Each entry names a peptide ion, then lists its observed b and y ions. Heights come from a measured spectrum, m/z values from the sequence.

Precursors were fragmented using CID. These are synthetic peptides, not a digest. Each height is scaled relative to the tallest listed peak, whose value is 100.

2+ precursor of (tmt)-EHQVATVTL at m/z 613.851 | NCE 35
BEGIN PEAKS
548.3034, int 100 = b8^2+
448.2454, int 44 = b6^2+
497.7796, int 25 = b7^2+
397.7216, int 18 = b5^2+
723.3987, int 14 = b4
794.4358, int 14 = b5
994.5519, int 12 = b7
233.1496, int 9 = y2
895.4835, int 7 = b6
362.2030, int 6 = b4^2+
504.3028, int 6 = y5
496.2717, int 5 = b2
624.3303, int 4 = b3
332.2180, int 2 = y3
433.2657, int 2 = y4
603.3712, int 1 = y6
END PEAKS

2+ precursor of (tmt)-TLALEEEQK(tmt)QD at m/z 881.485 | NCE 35
BEGIN PEAKS
814.9666, int 100 = b10^2+
750.9373, int 78 = b9^2+
757.4657, int 56 = b5
515.3391, int 54 = b3
1247.6317, int 46 = y8
1005.5050, int 43 = y6
628.4232, int 42 = b4
1134.5476, int 38 = y7
1318.6688, int 38 = y9
1015.5509, int 36 = b7
444.3019, int 33 = b2
747.4199, int 32 = y4
619.3613, int 24 = y3
1431.7528, int 22 = y10
331.2179, int 20 = b1
1143.6095, int 19 = b8
886.5083, int 17 = b6
716.3801, int 7 = y10^2+
624.3195, int 4 = y8^2+
659.8380, int 4 = y9^2+
503.2561, int 1 = y6^2+
1500.8674, int 1 = b9
END PEAKS

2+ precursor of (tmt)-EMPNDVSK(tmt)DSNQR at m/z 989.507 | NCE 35
BEGIN PEAKS
816.3759, int 100 = b5
1162.6378, int 85 = y8
1474.7612, int 60 = b9
504.2525, int 58 = y4
810.4041, int 45 = y12^2+
1488.7604, int 27 = y11
490.2533, int 24 = b2
359.2128, int 18 = b1
902.4510, int 18 = b12^2+
744.8839, int 17 = y11^2+
581.8225, int 14 = y8^2+
1063.5693, int 11 = y7
737.8842, int 9 = b9^2+
1619.8009, int 9 = y12
915.4443, int 8 = b6
1803.8948, int 7 = b12
619.2794, int 6 = y5
701.3490, int 4 = b4
838.4217, int 4 = b11^2+
1359.7343, int 4 = b8
1277.6647, int 3 = y9
587.3060, int 2 = b3
639.3360, int 2 = y9^2+
680.3708, int 2 = b8^2+
696.3575, int 2 = y10^2+
976.5374, int 2 = y6
1002.4764, int 2 = b7
1391.7076, int 2 = y10
1675.8362, int 2 = b11
417.2205, int 1 = y3
488.7723, int 1 = y6^2+
781.4003, int 1 = b10^2+
1561.7932, int 1 = b10
END PEAKS

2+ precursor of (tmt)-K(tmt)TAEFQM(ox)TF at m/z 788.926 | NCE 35
BEGIN PEAKS
582.3448, int 100 = b6^2+
655.8625, int 79 = b7^2+
706.3864, int 47 = b8^2+
688.4758, int 37 = b2
888.5555, int 26 = b4
1163.6825, int 26 = b6
1035.6239, int 21 = b5
518.3156, int 16 = b5^2+
689.2963, int 16 = y5
587.4281, int 11 = b1
759.5129, int 11 = b3
889.3760, int 5 = y7
END PEAKS

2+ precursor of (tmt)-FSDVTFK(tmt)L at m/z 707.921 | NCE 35
BEGIN PEAKS
579.2976, int 100 = b3
836.5443, int 74 = y5
642.3737, int 71 = b7^2+
1038.6033, int 23 = y7
737.4759, int 21 = y4
678.3660, int 15 = b4
377.2386, int 13 = b1
489.3598, int 13 = y2
636.4282, int 13 = y3
779.4137, int 10 = b5
464.2707, int 9 = b2
951.5712, int 9 = y6
926.4821, int 7 = b6
END PEAKS

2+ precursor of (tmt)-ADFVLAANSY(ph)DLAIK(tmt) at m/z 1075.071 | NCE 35
BEGIN PEAKS
775.4551, int 100 = b5
846.4922, int 93 = b6
662.3711, int 86 = b4
416.2343, int 71 = b2
673.4810, int 70 = y4
1374.6868, int 70 = y10
1303.6497, int 66 = y9
917.5294, int 65 = b7
376.2757, int 62 = y1
1031.5376, int 53 = y6
1487.7709, int 51 = y11
1476.6609, int 50 = b11
1232.6125, int 48 = y8
563.3027, int 44 = b3
1733.9077, int 35 = y13
489.3598, int 34 = y2
1118.5696, int 32 = y7
1773.8662, int 30 = b14
560.3969, int 25 = y3
1660.7821, int 24 = b13
1589.7450, int 19 = b12
1586.8392, int 14 = y12
788.5079, int 12 = y5
1848.9346, int 6 = y14
1361.6340, int 3 = b10
559.7885, int 2 = y7^2+
616.8099, int 2 = y8^2+
744.3890, int 2 = y11^2+
867.4575, int 2 = y13^2+
END PEAKS

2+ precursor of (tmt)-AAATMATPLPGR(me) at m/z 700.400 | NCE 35
BEGIN PEAKS
847.4545, int 100 = b7
1057.5913, int 85 = b9
675.3697, int 68 = b5
746.4068, int 68 = b6
553.3456, int 65 = y5
957.5186, int 65 = y9
1099.5929, int 65 = y11
544.3292, int 57 = b4
856.4709, int 57 = y8
654.3933, int 56 = y6
725.4304, int 54 = y7
443.2816, int 51 = b3
1028.5558, int 47 = y10
301.2073, int 43 = b1
372.2444, int 43 = b2
1211.6655, int 28 = b11
343.2088, int 23 = y3
514.7815, int 9 = y10^2+
944.5073, int 8 = b8
456.2929, int 6 = y4
1154.6440, int 5 = b10
327.7003, int 4 = y6^2+
479.2629, int 4 = y9^2+
246.1561, int 3 = y2
428.7391, int 3 = y8^2+
550.3000, int 3 = y11^2+
363.2189, int 2 = y7^2+
END PEAKS

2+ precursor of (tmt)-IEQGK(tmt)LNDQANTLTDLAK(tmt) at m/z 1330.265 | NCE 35
BEGIN PEAKS
1356.7887, int 100 = b8
1303.7419, int 80 = y10
1050.5706, int 39 = b15^2+
560.3969, int 35 = y3
1014.6348, int 20 = b5
1142.6311, int 19 = b17^2+
1241.7618, int 19 = b7
1127.7189, int 17 = b6
1159.1418, int 16 = y17^2+
1107.1125, int 15 = b16^2+
1175.6833, int 15 = y9
1532.8118, int 15 = y12
776.4716, int 12 = y5
1484.8473, int 12 = b9
1094.6205, int 11 = y16^2+
1555.8844, int 11 = b10
1645.8959, int 11 = y13
1884.0591, int 10 = b13
447.3128, int 9 = y2
675.4238, int 9 = y4
990.6033, int 9 = y7
1104.6462, int 9 = y8
1418.7688, int 9 = y11
1669.9274, int 9 = b11
889.5556, int 8 = y6
1002.0805, int 7 = y14^2+
1030.5912, int 7 = y15^2+
1985.1068, int 7 = b14
1770.9750, int 6 = b12
942.5332, int 5 = b13^2+
376.2757, int 4 = y1
472.2969, int 4 = b2
600.3555, int 4 = b3
657.3769, int 4 = b4
778.4459, int 4 = b10^2+
835.4673, int 4 = b11^2+
885.9911, int 4 = b12^2+
993.0570, int 4 = b14^2+
709.8881, int 1 = y11^2+
END PEAKS